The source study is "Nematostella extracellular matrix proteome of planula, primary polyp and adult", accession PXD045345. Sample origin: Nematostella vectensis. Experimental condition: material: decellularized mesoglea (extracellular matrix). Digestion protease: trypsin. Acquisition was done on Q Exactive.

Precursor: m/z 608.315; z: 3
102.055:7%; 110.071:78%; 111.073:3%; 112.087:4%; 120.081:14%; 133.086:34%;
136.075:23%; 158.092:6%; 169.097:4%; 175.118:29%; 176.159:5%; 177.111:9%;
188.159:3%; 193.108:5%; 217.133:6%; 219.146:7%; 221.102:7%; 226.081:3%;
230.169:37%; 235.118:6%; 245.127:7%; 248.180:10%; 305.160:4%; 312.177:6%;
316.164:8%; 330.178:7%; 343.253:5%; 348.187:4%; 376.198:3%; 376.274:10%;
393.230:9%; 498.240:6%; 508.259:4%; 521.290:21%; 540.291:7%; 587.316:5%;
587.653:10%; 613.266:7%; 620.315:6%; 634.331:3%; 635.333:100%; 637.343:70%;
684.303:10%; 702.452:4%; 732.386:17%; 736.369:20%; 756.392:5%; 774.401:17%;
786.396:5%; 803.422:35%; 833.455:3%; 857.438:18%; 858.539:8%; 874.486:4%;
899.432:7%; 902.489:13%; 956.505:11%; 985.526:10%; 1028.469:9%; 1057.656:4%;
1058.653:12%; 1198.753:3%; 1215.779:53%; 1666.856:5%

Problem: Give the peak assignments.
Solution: 175.118 y1, 540.291 y4, 637.343 y5, 774.401 y6, 393.230 b1, 521.290 b2, 635.333 b3, 732.386 b4, 803.422 b5, 902.489 b6, 158.092 y1-17, 305.160 y2-17, 376.198 y3-17, 620.315 y5-17, 857.438 y7-64, 956.505 y8-64, 786.396 b5-17, 985.526 b7-64, 169.097 int(PA), 217.133 int(PF-28), 235.118 int(HP), 245.127 int(PF), 316.164 int(PFA), 110.071 imm. H, 112.087 imm. R-17, 120.081 imm. F, 136.075 imm. Y, 230.169 tag ion, 111.073 imm. H isotope

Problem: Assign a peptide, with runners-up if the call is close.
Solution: [TMT6plex]-YQNPAVM[Oxidation]HPFAFR
How sure: very high

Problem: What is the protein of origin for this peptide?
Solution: peptidylglycine monooxygenase (NEMVEDRAFT_v1g230646, A7SPI1), residues 167 to 179.